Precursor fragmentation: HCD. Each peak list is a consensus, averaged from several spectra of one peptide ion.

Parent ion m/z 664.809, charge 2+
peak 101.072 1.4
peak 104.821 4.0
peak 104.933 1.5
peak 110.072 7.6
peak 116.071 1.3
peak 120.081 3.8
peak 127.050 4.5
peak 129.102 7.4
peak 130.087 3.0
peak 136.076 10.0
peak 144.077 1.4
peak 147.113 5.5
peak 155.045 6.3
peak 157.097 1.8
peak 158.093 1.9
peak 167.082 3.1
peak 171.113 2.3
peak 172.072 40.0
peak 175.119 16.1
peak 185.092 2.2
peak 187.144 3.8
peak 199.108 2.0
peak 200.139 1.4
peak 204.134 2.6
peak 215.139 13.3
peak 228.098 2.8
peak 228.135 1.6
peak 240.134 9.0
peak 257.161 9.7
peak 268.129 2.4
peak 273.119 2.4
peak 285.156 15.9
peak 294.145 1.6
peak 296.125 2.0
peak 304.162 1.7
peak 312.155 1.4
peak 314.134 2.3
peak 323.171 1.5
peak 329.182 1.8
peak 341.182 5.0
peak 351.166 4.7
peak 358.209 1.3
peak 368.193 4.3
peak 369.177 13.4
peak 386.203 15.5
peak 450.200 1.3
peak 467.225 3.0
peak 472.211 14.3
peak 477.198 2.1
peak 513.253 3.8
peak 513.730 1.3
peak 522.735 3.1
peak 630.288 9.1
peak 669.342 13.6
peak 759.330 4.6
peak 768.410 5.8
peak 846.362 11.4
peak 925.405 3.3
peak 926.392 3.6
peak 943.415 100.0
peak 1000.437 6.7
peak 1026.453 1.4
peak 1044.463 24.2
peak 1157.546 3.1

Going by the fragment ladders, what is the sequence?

Precursor (2+) at m/z 664.809: neutral mass 1327.603 Da.

y-ion ladder, read starting at the C-terminus, from H2O plus a proton (19.018):
y1 175.119: +156.101 = R
y2 304.162: +129.043 = E
y3 467.225: +163.063 = Y
y4 630.288: +163.063 = Y
y5 759.330: +129.042 = E
y6 846.362: +87.032 = S
y7 943.415: +97.053 = P
y8 1044.463: +101.048 = T
y9 1157.546: +113.083 = L/I
Subtracting the last y ion from MH+: 171.06 = possibly G + N

b ladder as read from the N-terminus, with a proton (1.007) as the base:
b2 172.072: +171.065 = possibly G + N
b3 285.156: +113.084 = L/I
b4 386.203: +101.047 = T

Reading, N- to C-terminus: {171.065}LTPSEYYER (unresolved stretches are given as masses). L = Leu or Ile.

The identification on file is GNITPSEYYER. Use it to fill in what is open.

171.065 Da is GN, whose residues add up to 171.064.
Peptide mass: 1327.604 Da (calculated).

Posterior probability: 99%
Assigned peaks: 136.076 imm Y, 144.077 a2, 155.045 b2-NH3, 157.097 internal PS-CO, 158.093 y1-NH3, 167.082 internal PS-H2O, 171.113 internal TP-CO, 172.072 b2, 175.119 y1, 185.092 internal PS, 187.144 internal IT-CO, 199.108 internal TP, 200.139 internal NI-CO, 215.139 internal IT, 228.135 internal NI, 257.161 a3, 268.129 b3-NH3, 285.156 b3, 296.125 internal PSE-H2O, 304.162 y2, 314.134 internal PSE, 329.182 internal NIT, 358.209 a4, 368.193 b4-H2O, 369.177 b4-NH3, 386.203 b4, 450.200 y3-NH3, 467.225 y3, 472.211 y7 2+, 477.198 internal PSEY, 513.730 y8-H2O 2+, 522.735 y8 2+, 630.288 y4, 759.330 y5, 846.362 y6, 925.405 y7-H2O, 926.392 y7-NH3, 943.415 y7, 1026.453 y8-H2O, 1044.463 y8, 1157.546 y9